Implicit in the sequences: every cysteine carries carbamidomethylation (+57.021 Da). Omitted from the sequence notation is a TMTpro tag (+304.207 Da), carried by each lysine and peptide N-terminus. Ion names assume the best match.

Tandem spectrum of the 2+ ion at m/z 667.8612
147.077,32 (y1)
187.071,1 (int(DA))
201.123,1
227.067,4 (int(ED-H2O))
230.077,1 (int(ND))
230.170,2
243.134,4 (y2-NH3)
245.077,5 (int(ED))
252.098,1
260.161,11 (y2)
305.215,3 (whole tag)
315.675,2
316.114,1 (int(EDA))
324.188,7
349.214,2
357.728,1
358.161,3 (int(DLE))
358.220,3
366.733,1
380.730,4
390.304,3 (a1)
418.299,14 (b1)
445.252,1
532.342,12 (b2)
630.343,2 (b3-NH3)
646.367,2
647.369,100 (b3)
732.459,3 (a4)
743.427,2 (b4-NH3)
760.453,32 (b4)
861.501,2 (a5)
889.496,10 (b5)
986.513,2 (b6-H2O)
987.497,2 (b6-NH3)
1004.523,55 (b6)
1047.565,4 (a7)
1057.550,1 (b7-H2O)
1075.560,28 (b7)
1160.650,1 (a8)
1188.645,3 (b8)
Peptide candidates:
#1 LNDLEDALQ - 99%
Calculated mass: 1333.7050 Da; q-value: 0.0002; From protein: Keratin, type II cytoskeletal 1 (KRT1, P04264); Termini: one end was not made by the enzyme

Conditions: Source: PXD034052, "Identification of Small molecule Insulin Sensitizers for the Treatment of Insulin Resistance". Origin (species): Mus musculus. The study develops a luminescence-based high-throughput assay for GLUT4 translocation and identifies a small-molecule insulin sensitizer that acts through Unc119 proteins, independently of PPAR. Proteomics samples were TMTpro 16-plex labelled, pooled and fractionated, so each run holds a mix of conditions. The sample: multiplex: pooled TMTpro-16plex channels of mixed experimental conditions. The proteins had been digested by trypsin. Run on Orbitrap Eclipse, fragmented with HCD.